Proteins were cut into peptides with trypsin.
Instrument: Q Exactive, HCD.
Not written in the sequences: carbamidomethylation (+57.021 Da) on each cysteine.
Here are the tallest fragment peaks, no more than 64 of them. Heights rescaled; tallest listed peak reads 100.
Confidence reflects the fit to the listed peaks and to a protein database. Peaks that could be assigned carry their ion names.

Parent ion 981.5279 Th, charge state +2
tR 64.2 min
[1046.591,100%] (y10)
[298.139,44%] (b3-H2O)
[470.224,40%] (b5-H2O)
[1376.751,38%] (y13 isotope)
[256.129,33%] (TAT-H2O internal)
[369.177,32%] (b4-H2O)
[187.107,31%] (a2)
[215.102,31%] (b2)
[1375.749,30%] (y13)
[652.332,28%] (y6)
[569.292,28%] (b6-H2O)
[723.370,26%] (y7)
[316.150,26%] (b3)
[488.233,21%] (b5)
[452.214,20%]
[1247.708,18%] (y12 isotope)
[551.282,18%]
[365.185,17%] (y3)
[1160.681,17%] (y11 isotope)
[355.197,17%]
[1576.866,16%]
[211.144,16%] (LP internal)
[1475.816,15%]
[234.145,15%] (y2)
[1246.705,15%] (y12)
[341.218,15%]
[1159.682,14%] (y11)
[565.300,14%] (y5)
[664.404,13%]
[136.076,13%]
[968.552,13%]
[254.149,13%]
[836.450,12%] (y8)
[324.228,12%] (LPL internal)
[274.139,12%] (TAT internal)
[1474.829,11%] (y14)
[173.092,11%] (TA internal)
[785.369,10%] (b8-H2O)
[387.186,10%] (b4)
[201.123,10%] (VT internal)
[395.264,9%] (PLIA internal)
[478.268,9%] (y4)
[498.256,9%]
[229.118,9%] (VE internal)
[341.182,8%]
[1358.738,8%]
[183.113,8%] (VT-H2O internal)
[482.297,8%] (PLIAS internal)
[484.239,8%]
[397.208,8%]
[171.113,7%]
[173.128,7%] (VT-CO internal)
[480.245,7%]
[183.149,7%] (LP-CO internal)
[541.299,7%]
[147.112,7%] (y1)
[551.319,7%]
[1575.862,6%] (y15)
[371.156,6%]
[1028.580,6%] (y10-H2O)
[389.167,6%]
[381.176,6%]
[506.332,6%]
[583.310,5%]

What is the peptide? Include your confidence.
DVTATVESLPLIASSIMSK
Conf.: 99%

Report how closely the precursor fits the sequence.
From the calculated m/z, 981.5268, an error of +1.1 ppm follows.

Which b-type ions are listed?
b2, b3, b4 and b5.